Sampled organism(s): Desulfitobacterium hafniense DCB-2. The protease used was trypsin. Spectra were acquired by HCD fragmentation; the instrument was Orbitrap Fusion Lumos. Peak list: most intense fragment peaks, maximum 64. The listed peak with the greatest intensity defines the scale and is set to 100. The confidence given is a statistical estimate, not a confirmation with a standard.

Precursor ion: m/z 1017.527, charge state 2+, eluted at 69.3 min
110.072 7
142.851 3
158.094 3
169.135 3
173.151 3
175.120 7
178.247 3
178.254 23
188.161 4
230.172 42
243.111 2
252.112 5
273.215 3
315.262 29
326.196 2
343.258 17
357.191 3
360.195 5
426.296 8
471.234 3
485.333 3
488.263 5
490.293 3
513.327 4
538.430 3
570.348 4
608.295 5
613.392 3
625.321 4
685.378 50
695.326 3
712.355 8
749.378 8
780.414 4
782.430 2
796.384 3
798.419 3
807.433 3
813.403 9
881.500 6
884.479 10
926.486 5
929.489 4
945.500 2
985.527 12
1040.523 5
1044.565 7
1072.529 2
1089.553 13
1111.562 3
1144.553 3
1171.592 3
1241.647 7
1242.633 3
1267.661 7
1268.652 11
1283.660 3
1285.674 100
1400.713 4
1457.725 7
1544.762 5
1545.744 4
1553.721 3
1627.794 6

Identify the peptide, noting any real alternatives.
(tmt)-LM(ox)SGDPVYITSHNQAR (secure)

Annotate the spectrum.
110.07 (imm. H) | 158.09 (y1-NH3) | 175.12 (y1) | 230.17 (cleaved tag) | 243.11 (int NQ) | 252.11 (int HN) | 315.26 (a1) | 343.26 (b1) | 357.19 (y3-NH3) | 360.20 (int PVY) | 426.30 (b2-CH4SO) | 471.23 (y4-NH3) | 488.26 (y4) | 490.29 (b2) | 513.33 (b3-CH4SO) | 570.35 (b4-CH4SO) | 608.30 (y5-NH3) | 625.32 (y5) | 685.38 (b5-CH4SO) | 695.33 (y6-NH3) | 712.36 (y6) | 749.38 (b5) | 782.43 (b6-CH4SO) | 796.38 (y7-NH3) | 813.40 (y7) | 881.50 (b7-CH4SO) | 926.49 (y8) | 945.50 (b7) | 985.53 (precursor-CH4SO^2) | 1044.57 (b8-CH4SO) | 1072.53 (y9-NH3) | 1089.55 (y9) | 1171.59 (y10-NH3) | 1267.66 (y11-H2O) | 1268.65 (y11-NH3) | 1285.67 (y11) | 1400.71 (y12) | 1457.73 (y13) | 1544.76 (y14) | 1627.79 (y15-CH4SO)